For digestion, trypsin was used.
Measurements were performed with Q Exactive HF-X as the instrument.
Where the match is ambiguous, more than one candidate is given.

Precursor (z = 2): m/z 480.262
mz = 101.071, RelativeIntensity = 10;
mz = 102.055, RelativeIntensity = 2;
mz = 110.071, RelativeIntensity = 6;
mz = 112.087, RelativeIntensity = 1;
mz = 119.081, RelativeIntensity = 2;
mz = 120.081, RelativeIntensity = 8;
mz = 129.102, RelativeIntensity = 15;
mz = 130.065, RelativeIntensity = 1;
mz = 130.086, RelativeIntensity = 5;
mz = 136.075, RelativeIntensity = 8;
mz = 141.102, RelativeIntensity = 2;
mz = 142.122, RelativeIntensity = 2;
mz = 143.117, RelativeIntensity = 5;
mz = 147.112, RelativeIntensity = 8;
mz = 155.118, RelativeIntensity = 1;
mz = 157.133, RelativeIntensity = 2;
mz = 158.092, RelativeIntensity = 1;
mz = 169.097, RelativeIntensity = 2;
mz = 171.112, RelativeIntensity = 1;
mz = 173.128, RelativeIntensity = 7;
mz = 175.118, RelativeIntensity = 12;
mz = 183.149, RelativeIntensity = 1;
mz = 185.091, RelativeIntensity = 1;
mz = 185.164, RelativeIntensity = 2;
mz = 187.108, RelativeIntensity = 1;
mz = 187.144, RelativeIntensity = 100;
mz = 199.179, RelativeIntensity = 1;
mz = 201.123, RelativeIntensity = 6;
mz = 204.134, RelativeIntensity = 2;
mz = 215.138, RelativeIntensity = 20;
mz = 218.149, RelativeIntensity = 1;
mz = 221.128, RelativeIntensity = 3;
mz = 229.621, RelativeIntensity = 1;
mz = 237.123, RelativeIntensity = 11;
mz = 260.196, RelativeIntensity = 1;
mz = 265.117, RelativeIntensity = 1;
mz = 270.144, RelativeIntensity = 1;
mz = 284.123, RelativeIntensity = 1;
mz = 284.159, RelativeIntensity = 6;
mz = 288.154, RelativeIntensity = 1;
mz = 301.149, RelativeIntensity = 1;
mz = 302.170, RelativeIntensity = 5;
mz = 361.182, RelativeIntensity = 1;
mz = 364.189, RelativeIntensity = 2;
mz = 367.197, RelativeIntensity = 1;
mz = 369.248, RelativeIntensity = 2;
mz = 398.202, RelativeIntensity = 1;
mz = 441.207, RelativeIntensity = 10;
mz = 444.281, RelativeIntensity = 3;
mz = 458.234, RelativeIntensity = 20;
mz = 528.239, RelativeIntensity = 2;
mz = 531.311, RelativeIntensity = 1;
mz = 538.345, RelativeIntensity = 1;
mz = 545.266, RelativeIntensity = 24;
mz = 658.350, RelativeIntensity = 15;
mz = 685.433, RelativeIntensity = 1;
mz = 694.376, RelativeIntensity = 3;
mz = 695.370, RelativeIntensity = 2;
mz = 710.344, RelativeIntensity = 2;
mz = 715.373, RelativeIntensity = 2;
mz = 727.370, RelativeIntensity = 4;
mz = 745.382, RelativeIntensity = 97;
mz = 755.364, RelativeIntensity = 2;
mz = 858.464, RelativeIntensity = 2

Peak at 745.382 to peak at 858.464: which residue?
That is a gap of 113.082, so it matches leucine or isoleucine (L/I) (residue mass 113.084).

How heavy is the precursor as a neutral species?
From (m/z − 1.00728) × 2 we get 958.509 Da.

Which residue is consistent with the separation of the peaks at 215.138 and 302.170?
Here the gap is 87.032, a match for serine (S) with its residue mass of 87.032.

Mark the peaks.
102.055 [immonium E]; 112.087 [immonium R-17]; 158.092 [y1-17]; 173.128 [int. LS-28]; 175.118 [y1]; 185.091 [int. SP]; 187.144 [a2]; 201.123 [int. LS]; 215.138 [b2]; 229.621 [y4^2+]; 270.144 [int. SLS-18]; 284.123 [int. PGE]; 284.159 [b3-18]; 288.154 [int. SLS]; 302.170 [b3]; 361.182 [y3]; 364.189 [y7-18^2+]; 441.207 [y4-17]; 458.234 [y4]; 528.239 [y5-17]; 545.266 [y5]; 658.350 [y6]; 727.370 [y7-18]; 745.382 [y7]; 858.464 [y8]

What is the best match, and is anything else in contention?
TLSLSPGER [firm]

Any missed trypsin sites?
None.

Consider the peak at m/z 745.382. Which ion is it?
The ion y7 gives the peak at m/z 745.382; it corresponds to the last 7 residues (SLSPGER), charge 1+.

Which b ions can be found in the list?
b2 and b3.